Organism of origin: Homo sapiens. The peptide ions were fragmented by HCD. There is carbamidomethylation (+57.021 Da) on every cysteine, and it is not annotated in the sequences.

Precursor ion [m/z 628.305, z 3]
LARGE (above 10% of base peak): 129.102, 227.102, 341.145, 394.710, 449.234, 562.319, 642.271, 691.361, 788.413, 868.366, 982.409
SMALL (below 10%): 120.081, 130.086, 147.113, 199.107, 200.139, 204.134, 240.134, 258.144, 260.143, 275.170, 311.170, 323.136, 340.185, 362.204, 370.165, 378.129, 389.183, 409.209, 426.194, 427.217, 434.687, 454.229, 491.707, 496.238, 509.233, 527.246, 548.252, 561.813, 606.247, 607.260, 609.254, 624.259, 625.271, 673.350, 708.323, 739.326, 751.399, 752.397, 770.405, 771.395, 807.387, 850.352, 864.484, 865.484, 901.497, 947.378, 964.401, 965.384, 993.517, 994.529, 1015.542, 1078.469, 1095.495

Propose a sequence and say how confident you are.
[Gln->pyro-Glu]-QKADTDPENLPEISSQK
Confidence: 99%

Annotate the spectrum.
129.102 y1-H2O+, 130.086 y1-NH3+, 147.113 y1+, 199.107 int PE-CO, 200.139 int KA, 227.102 int PE, 240.134 b2+, 258.144 y2-NH3+, 275.170 y2+, 311.170 b3+, 323.136 int PEN-H2O, 340.185 int LPE, 341.145 int PEN, 362.204 y3+, 370.165 b7++, 394.710 y7++, 426.194 b4+, 427.217 int PEIS, 434.687 b8++, 449.234 y4+, 454.229 int PENL, 491.707 b9++, 509.233 b5-H2O+, 527.246 b5+, 548.252 b10++, 562.319 y5+, 624.259 b6-H2O+, 642.271 b6+, 673.350 y6-H2O+, 691.361 y6+, 739.326 b7+, 770.405 y7-H2O+, 788.413 y7+, 850.352 b8-H2O+, 868.366 b8+, 901.497 y8+, 964.401 b9-H2O+, 965.384 b9-NH3+, 982.409 b9+, 1015.542 y9+, 1078.469 b10-NH3+, 1095.495 b10+

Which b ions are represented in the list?
b2, b3, b4, b5, b6, b7, b8, b9 and b10.